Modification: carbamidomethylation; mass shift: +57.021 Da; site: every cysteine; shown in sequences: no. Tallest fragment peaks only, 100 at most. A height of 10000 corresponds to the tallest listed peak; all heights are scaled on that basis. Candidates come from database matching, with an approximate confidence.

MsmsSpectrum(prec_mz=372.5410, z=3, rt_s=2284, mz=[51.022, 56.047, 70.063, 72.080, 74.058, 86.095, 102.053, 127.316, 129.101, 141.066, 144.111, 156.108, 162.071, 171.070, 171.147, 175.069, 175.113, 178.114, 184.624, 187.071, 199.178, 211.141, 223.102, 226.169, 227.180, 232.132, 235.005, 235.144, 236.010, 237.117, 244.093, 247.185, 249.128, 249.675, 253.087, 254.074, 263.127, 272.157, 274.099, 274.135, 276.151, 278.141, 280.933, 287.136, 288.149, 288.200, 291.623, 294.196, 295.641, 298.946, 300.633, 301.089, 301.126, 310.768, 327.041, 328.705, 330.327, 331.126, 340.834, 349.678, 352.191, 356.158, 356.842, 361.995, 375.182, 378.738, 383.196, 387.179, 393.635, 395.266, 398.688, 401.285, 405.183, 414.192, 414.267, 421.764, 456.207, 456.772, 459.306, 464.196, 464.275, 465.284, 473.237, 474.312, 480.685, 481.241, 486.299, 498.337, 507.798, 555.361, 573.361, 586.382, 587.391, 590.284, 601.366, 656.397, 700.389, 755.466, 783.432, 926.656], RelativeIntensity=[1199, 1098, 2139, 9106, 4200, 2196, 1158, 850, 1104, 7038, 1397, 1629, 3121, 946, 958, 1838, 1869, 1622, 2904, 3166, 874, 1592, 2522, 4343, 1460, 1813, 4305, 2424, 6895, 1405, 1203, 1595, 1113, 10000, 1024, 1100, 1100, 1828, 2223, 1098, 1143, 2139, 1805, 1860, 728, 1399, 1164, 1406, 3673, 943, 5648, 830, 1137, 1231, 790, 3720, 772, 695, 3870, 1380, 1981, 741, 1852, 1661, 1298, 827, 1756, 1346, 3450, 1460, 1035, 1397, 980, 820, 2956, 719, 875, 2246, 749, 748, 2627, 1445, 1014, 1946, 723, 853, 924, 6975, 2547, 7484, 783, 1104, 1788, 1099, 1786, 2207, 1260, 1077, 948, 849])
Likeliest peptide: GESSVTGPLIR
Assignment confidence: 0.99
Other possibilities: none in contention
Modified residues: none
Molecular formula: C47H82N14O17
Calculated monoisotopic mass: 1114.5982 Da
Precursor mass error: +2.6 ppm
Intensity explained: 27%
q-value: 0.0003
Protein match: Protein disulfide-isomerase (L484_013361, W9R743)
Peaks accounted for:
- imm. P, 70.063
- imm. V, 72.080
- imm. L/I, 86.095
- imm. E, 102.053
- b2, 187.071
- y4++, 249.675
- b3, 274.099
- y2, 288.200
- y6++, 328.705
- y3, 401.285
- y8++, 421.764
- y4, 498.337
- y5, 555.361
- y6, 656.397
- y7, 755.466

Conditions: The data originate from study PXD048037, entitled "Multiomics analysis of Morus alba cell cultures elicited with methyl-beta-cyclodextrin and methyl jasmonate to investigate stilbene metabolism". The biological material was derived from Morus alba. Conditions of this sample: material: suspension culture cells; extract: total protein, phenol extraction, tryptic digest. Enzyme: trypsin. The measurements used 6550 iFunnel Q-TOF LC/MS as the mass spectrometer and CID for fragmentation.